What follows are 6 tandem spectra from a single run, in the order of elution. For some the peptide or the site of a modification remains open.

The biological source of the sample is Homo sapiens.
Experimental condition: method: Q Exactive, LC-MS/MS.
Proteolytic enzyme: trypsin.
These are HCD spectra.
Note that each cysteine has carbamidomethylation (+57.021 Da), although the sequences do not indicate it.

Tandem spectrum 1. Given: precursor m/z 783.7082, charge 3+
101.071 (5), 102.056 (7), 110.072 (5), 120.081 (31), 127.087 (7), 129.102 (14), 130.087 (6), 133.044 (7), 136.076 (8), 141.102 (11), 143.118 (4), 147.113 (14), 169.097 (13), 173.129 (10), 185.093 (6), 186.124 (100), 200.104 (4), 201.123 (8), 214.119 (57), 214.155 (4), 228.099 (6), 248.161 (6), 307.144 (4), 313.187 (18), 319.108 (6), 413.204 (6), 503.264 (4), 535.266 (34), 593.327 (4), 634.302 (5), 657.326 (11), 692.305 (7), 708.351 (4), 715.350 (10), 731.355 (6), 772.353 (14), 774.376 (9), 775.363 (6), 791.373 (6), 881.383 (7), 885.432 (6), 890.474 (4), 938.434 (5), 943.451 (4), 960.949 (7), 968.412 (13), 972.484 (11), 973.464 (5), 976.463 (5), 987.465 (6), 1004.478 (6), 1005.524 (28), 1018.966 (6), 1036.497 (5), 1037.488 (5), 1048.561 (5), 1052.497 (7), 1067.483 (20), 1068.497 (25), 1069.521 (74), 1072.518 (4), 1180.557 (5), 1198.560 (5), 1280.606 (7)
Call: NVVSGKTSACFEPSLDYM(+15.99)VTK - very high, 99%
Elemental formula: C101H161N25O35S2
Error: -0.0 ppm
Protein's organism: Homo sapiens
Marked peaks: 102.06 E immonium; 120.08 F immonium; 129.10 y1-H2O; 130.09 y1-NH3; 133.04 C(cam) immonium; 136.08 Y immonium; 147.11 y1; 173.13 internal SL-CO; 185.09 internal PS; 186.12 a2; 201.12 internal SL; 214.12 b2; 248.16 y2; 313.19 b3; 319.11 internal SAC; 413.20 internal PSLD; 503.26 y9-CH4SO++; 535.27 y9++; 593.33 y5-CH4SO; 657.33 y5; 708.35 y6-CH4SO; 772.35 y6; 885.43 y7; 938.43 y16-NH3++; 972.48 y8; 987.47 b10-NH3; 1004.48 b10; 1005.52 y9-CH4SO; 1018.97 y18++; 1036.50 y19-CH4SO++; 1052.50 y9-NH3; 1068.50 y19++; 1069.52 y9; 1180.56 y10-H2O; 1198.56 y10; 1280.61 b12

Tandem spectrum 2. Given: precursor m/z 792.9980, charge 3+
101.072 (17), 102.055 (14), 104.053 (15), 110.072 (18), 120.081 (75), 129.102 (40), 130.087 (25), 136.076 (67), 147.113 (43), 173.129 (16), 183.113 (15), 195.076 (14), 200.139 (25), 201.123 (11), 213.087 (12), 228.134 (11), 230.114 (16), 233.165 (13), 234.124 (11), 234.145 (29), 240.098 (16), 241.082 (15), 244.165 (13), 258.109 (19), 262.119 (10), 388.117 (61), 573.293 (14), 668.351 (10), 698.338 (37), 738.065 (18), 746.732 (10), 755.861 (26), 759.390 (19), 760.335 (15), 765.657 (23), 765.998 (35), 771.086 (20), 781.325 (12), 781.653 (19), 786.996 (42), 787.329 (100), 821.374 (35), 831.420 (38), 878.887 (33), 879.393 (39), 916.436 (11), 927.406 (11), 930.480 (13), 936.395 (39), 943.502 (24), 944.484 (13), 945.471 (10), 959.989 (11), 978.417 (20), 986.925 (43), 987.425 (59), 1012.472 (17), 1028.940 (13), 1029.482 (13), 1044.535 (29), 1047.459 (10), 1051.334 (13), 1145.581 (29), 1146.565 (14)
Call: QEM(+15.99)TDDMDSYTNVYRMFSK - very high, 99%
Elemental formula: C99H149N25O37S3
Error: +0.6 ppm
Protein's organism: Homo sapiens
Marked peaks: 101.07 a1; 102.06 E immonium; 104.05 M immonium; 120.08 F immonium; 129.10 y1-H2O; 130.09 y1-NH3; 136.08 Y immonium; 147.11 y1; 230.11 a2; 234.15 y2; 240.10 b2-H2O; 241.08 b2-NH3; 258.11 b2; 388.12 b3-NH3; 573.29 y9++; 668.35 y5; 698.34 y11++; 755.86 y12++; 787.00 p-H2O+++; 787.33 p-NH3+++; 821.37 y13++; 831.42 y6; 878.89 y14++; 879.39 y14++ isotope; 927.41 y15-H2O++; 930.48 y7; 936.40 y15++; 978.42 y16-NH3++; 986.93 y16++; 987.43 y16++ isotope; 1044.54 y8; 1051.33 b9-H2O; 1145.58 y9

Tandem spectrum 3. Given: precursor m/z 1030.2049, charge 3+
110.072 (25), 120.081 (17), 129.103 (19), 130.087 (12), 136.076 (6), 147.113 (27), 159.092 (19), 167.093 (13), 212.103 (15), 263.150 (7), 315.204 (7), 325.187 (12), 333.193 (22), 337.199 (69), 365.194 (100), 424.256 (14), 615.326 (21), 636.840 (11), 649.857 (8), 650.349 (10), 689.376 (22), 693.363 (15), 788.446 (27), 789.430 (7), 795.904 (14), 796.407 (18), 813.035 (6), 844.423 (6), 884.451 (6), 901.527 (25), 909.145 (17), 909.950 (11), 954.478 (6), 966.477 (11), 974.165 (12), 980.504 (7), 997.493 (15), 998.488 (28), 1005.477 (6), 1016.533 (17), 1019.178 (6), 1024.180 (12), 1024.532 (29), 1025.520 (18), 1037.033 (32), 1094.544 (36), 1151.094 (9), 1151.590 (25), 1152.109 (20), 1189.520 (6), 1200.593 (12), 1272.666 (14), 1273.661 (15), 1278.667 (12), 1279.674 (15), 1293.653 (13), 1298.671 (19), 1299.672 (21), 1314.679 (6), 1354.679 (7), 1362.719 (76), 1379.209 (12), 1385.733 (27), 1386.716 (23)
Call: VAGHPNIVIN(+0.98)NAAGNFISPTERLSPNAWK - moderate, 80% / VAGHPNIVINN(+0.98)AAGNFISPTERLSPNAWK - very low, 10%
Protein's organism: Homo sapiens
Marked peaks, assuming the first: 110.07 H immonium; 120.08 F immonium; 129.10 y1-H2O; 130.09 y1-NH3; 147.11 y1; 159.09 W immonium; 212.10 internal PN; 325.19 internal PNI; 333.19 y2; 337.20 a4; 365.19 b4; 424.26 internal PNIV; 615.33 y5; 636.84 b13++; 649.86 y11++; 689.38 b7; 693.36 y12++; 788.45 b8; 795.90 b16++; 796.41 b16++ isotope; 901.53 b9; 1016.53 b10; 1024.53 p-NH3+++; 1037.03 y19++; 1094.54 y20++; 1151.09 y21++; 1151.59 y21++ isotope; 1272.67 b13; 1273.66 b13 isotope; 1298.67 y11; 1299.67 y11 isotope; 1362.72 y25++; 1385.73 y12

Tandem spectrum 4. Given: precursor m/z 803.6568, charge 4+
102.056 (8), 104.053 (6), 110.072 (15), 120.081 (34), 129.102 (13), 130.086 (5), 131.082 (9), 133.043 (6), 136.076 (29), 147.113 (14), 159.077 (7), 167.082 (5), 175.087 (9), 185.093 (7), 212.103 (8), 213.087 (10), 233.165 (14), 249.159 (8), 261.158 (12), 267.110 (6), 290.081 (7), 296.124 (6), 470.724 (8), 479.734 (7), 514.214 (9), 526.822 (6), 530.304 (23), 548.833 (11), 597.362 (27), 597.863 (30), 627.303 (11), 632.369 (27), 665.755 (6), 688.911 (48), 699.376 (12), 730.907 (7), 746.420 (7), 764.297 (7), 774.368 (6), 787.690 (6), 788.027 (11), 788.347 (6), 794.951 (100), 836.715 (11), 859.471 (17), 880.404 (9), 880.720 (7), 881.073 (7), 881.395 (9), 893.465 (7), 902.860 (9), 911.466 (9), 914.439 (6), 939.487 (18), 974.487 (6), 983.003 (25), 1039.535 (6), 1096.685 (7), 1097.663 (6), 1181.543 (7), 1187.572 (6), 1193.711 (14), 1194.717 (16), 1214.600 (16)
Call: GTPSEAEIFTTLSCEPDIPNPPRIANRTK - high, 90%
Elemental formula: C138H223N39O47S
Error: +0.1 ppm
Protein's organism: Homo sapiens
Marked peaks: 102.06 E immonium; 120.08 F immonium; 129.10 y1-H2O; 130.09 y1-NH3; 131.08 a2; 133.04 C(cam) immonium; 147.11 y1; 159.08 b2; 167.08 internal PS-H2O; 185.09 internal PS; 212.10 internal PN; 213.09 internal PD; 233.17 internal IF-CO; 261.16 internal IF; 290.08 internal CE; 514.21 internal PSEAE; 526.82 y9++; 530.30 y14+++; 627.30 internal PSEAEI; 632.37 y11++; 688.91 y12++; 746.42 y13++; 794.95 y14++; 859.47 y15++; 939.49 y16++; 974.49 y17-NH3++; 983.00 y17++

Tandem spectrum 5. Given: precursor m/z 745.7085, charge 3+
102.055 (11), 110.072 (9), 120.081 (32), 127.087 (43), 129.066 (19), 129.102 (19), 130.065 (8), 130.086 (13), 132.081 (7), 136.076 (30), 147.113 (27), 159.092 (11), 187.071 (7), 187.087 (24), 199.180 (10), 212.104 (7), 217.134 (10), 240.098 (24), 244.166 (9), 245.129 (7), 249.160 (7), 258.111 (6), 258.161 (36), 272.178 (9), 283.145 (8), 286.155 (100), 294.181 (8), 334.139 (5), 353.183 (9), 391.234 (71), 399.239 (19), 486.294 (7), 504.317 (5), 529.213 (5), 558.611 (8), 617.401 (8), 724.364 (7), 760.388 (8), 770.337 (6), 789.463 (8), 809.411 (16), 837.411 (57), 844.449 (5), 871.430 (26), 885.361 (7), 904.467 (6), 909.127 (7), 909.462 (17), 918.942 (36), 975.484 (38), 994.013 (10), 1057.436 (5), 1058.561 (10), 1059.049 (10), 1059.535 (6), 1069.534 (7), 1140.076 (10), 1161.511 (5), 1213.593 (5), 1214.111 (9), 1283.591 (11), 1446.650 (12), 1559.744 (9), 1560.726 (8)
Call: VWIYPEGTRNDN(+0.98)GDLLPFK - high, 95%
Elemental formula: C103H151N25O31
Error: +1.3 ppm
Protein's organism: Homo sapiens
Marked peaks: 102.06 E immonium; 120.08 F immonium; 129.10 y1-H2O; 130.09 y1-NH3; 136.08 Y immonium; 147.11 y1; 159.09 W immonium; 187.07 internal EG; 217.13 internal PF-CO; 245.13 internal PF; 258.16 a2; 286.16 b2; 294.18 y2; 391.23 y3; 399.24 b3; 504.32 y4; 617.40 y5; 724.36 y13++; 837.41 y15++; 918.94 y16++; 975.48 y17++; 1559.74 y14-NH3

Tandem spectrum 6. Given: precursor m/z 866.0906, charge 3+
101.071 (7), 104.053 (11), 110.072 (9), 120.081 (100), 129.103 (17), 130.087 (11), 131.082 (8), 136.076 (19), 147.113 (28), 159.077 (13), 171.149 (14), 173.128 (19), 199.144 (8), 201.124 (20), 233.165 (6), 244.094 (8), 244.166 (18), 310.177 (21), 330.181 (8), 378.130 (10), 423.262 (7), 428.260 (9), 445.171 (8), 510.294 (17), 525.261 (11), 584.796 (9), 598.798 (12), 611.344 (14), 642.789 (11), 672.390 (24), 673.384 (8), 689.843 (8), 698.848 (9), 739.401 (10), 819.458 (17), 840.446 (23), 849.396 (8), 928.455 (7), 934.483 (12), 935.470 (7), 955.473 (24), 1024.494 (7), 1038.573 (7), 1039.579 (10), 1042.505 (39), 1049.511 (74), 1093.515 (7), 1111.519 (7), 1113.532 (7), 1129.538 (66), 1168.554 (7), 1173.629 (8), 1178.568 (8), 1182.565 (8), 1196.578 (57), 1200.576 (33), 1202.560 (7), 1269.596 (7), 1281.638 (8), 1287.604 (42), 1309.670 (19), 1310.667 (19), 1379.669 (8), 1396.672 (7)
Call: SLARLMFN(+0.98)DFLSASSDTQTSLYK - very high, 99%
Elemental formula: C114H178N28O39S
Error: -1.0 ppm
Protein's organism: Homo sapiens
Marked peaks: 101.07 Q immonium; 104.05 M immonium; 120.08 F immonium; 129.10 y1-H2O; 130.09 y1-NH3; 131.08 internal SA-CO; 136.08 Y immonium; 147.11 y1; 159.08 internal SA; 173.13 a2; 201.12 b2; 244.17 a3; 310.18 y2; 378.13 internal FN(+0.98)D; 423.26 y3; 428.26 b4; 510.29 y4; 525.26 b9++; 598.80 b10++; 611.34 y5; 672.39 b6; 689.84 b12-H2O++; 698.85 b12++; 739.40 y6; 819.46 b7; 840.45 y7; 934.48 b8; 955.47 y8; 1024.49 y9-H2O; 1042.51 y9; 1049.51 b9; 1111.52 y10-H2O; 1129.54 y10; 1178.57 b10-H2O; 1182.57 y11-H2O; 1196.58 b10; 1200.58 y11; 1269.60 y12-H2O; 1287.60 y12; 1309.67 b11; 1310.67 b11 isotope; 1379.67 b12-NH3